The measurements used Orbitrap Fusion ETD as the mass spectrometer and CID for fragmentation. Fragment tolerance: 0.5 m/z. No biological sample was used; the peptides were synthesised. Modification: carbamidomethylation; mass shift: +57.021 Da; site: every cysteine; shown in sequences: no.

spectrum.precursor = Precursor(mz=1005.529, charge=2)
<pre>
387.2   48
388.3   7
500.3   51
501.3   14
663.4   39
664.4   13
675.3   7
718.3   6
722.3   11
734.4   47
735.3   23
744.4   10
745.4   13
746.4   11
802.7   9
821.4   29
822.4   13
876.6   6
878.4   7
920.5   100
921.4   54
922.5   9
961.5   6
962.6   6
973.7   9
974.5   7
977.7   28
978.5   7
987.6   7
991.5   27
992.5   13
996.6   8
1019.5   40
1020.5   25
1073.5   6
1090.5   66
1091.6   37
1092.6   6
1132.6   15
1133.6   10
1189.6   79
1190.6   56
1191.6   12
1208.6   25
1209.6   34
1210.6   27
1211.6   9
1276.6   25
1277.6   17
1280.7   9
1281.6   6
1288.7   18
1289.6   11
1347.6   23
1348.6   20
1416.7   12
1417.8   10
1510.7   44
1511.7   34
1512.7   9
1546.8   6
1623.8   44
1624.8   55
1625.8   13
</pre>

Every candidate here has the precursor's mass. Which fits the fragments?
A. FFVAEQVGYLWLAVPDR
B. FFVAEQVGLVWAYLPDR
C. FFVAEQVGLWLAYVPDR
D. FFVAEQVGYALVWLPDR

B
Count of matched b and y ions: 9 for A, 19 for B, 11 for C and 11 for D.

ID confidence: 0.99
Identified fragments: 387.2 [y3], 388.3 [y3 M+1], 500.3 [y4], 501.3 [y4 M+1], 663.4 [y5], 664.4 [y5 M+1], 722.3 [b6], 734.4 [y6], 735.3 [y6 M+1], 821.4 [b7], 822.4 [b7 M+1], 878.4 [b8], 920.5 [y7], 921.4 [y7 M+1], 991.5 [b9], 992.5 [b9 M+1], 996.6 [precursor-H2O 2+], 1019.5 [y8], 1020.5 [y8 M+1], 1073.5 [b10-NH3], 1090.5 [b10], 1091.6 [b10 M+1], 1132.6 [y9], 1133.6 [y9 M+1], 1189.6 [y10], 1190.6 [y10 M+1], 1276.6 [b11], 1277.6 [b11 M+1], 1288.7 [y11], 1289.6 [y11 M+1], 1347.6 [b12], 1348.6 [b12 M+1], 1416.7 [y12], 1417.8 [y12 M+1], 1510.7 [b13], 1511.7 [b13 M+1], 1623.8 [b14], 1624.8 [b14 M+1]